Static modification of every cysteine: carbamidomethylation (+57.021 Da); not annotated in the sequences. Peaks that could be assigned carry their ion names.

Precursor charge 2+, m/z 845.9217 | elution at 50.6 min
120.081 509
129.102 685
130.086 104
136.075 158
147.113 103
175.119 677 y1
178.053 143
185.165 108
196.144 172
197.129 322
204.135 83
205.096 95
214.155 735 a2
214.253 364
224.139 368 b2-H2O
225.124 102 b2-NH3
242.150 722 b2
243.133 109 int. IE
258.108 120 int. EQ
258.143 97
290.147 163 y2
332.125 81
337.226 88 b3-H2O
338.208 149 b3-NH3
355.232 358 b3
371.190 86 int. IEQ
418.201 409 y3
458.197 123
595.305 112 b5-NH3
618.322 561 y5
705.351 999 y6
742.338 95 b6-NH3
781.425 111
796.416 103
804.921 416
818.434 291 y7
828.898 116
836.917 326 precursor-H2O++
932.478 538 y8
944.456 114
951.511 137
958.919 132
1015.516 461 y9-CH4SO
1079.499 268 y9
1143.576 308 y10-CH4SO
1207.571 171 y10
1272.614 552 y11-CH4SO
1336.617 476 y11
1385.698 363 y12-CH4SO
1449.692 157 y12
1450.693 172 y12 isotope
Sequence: QLIEQM(+15.99)NLSSIQDR
How sure: 99%
Could also be: none in contention
PTMs: oxidation on M6
Chemical formula: C69H119N21O26S
Precursor error: -4.0 ppm
Intensity explained: 70%
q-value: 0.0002
From protein: Uncharacterized protein (DPMN_118096, A0A9D4GGW1)
Protein positions: 142-155
Organism: Dreissena polymorpha
Neutral mass: 1689.829 Da
Residues whose order the peaks leave open: Q1-L2, S10-I11

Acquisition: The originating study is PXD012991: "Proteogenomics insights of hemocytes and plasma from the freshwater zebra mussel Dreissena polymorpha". The sample under study is from Dreissena polymorpha. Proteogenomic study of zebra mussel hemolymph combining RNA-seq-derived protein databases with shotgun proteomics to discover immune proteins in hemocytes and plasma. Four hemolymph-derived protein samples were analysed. Proteins were proteolysed with trypsin. What were the spectra measured on? Q Exactive.